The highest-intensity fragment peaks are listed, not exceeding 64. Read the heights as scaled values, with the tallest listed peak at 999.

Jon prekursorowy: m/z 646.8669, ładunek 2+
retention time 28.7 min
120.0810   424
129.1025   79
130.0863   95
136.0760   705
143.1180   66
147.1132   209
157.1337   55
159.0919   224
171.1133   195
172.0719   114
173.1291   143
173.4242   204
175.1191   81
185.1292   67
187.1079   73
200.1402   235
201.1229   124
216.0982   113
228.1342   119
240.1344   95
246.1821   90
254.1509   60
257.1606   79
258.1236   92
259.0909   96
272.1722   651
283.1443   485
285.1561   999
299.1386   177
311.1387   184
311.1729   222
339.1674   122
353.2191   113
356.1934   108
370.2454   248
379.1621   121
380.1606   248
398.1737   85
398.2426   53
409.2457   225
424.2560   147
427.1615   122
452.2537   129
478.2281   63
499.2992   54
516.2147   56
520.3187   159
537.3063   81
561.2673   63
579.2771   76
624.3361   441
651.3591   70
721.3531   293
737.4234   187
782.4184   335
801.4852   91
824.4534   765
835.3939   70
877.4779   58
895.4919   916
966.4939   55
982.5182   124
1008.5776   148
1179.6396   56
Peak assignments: 147.1132 = y1 | 246.1821 = y2 | 409.2457 = y3 | 537.3063 = y4 | 624.3361 = y5 | 737.4234 = y6 | 824.4534 = y7 | 895.4919 = y8 | 1008.5776 = y9 | 1179.6396 = y11 | 171.1133 = b2 | 285.1561 = b3 | 398.2426 = b4 | 129.1025 = y1-H2O | 130.0863 = y1-NH3 | 877.4779 = y8-H2O | 452.2537 = b5-NH3 | 143.1180 = a2 | 257.1606 = a3 | 370.2454 = a4 | 157.1337 = int LA-CO | 172.0719 = int GN | 173.1291 = int SI-CO | 185.1292 = int LA | 200.1402 = int NL-CO | 201.1229 = int SI | 216.0982 = int SQ | 228.1342 = int NL | 356.1934 = int GNLA | 379.1621 = int SQY | 478.2281 = int SQYV | 136.0760 = Y immonium
Potential peptides:
  LGNLASISQYVK - 99%
Modifications: none | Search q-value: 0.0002 | Precursor neutral mass: 1291.719 Da | Order not fixed by the main ion series: none

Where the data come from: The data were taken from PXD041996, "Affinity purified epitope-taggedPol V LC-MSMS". In terms of species, the sample is from Arabidopsis thaliana. Experimental condition: strain: T87 cell line; material: cultured cells; genotype: stably expressing 3xFLAG-10xHis-NRPE1 and GFP; extract: anti-FLAG affinity purified Pol V complex; medium: JPL3 medium. Enzymatic digestion was performed using trypsin. Instrument = Q Exactive; fragmentation = HCD.